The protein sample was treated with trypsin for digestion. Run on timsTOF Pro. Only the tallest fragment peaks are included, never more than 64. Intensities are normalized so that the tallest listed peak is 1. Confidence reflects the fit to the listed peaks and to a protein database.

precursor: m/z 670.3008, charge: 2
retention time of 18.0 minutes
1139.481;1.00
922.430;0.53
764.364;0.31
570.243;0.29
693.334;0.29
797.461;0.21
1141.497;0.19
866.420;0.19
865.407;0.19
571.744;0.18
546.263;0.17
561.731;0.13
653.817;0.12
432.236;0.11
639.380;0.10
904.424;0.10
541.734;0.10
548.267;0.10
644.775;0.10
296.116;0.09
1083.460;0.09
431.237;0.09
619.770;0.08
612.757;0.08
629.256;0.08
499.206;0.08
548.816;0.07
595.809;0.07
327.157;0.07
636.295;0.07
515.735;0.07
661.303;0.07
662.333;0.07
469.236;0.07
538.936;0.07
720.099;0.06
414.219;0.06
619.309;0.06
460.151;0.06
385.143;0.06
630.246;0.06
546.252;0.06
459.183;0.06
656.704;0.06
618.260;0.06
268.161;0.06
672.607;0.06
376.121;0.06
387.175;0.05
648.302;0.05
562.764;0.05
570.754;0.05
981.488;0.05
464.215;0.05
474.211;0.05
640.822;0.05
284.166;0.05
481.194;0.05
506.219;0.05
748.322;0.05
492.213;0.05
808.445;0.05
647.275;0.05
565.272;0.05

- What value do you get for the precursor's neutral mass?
  Applying (m/z − 1.00728) × 2 yields 1338.587 Da.

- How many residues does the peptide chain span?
  12 residues long.

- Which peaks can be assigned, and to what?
  284.166 [y2 +HK], 431.237 [y3 +F], 546.263 [y4 +D], 693.334 [y5 +F], 764.364 [y6 +A], 865.407 [y7 +T], 922.430 [y8 +G], 541.734 [y9++ +C(cam)], 1139.481 [y10 +G], 570.243 [y10++], 647.275 [b7], 904.424 [y8-H2O], 561.731 [y10-NH3++], 661.303 [precursor-H2O++], 376.121 [int(GC(cam)GT)]

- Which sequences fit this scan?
  TVGC(cam)GTAFDFHK, probability 99%

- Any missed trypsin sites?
  It has none.

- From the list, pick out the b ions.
  b7.

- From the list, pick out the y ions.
  y2, y3, y4, y5, y6, y7, y8, y9 and y10.

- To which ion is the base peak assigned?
  That peak, m/z 1139.481, is y10: the last 10 residues (GCGTAFDFHK), charge 1+.